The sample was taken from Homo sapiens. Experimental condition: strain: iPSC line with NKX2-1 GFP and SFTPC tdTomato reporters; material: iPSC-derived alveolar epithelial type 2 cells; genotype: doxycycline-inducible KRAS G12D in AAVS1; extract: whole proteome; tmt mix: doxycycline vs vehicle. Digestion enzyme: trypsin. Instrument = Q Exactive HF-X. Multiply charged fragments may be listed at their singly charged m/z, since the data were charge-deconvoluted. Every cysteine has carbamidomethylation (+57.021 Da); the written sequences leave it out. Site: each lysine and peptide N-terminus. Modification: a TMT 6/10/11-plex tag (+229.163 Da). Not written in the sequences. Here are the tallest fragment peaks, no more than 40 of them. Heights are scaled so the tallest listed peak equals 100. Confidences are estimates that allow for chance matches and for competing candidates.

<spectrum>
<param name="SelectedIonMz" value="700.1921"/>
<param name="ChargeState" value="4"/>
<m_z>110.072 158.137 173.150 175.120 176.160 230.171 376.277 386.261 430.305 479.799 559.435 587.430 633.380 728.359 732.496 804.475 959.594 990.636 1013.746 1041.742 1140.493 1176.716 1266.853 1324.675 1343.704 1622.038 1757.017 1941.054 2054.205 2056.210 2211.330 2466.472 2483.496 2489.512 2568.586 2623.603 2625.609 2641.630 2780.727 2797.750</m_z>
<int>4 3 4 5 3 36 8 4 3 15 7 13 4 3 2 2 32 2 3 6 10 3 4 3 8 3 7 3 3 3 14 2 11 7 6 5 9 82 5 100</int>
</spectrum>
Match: KPKPQINQWKQEK
Conf.: 0.99
Modified residues: only the fixed ones
Chemical formula: C115[13C]20H222N27[15N]5O30
Matched intensity: 47%
Bonds covered: 7 of 12
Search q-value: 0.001
Protein: RNA-binding protein 28 (RBM28, Q9NW13)
Position in protein: 696-708
Neutral mass: 2796.739 Da
Annotated peaks:
precursor 2797.750
cleaved tag 230.171
y12 2211.330
b1 587.430
y1 376.277
a1 559.435
y10 1757.017
b3 1041.742
y3 633.380
b5 1266.853
a3 1013.746
y5 1176.716
b8 1622.038
y4 990.636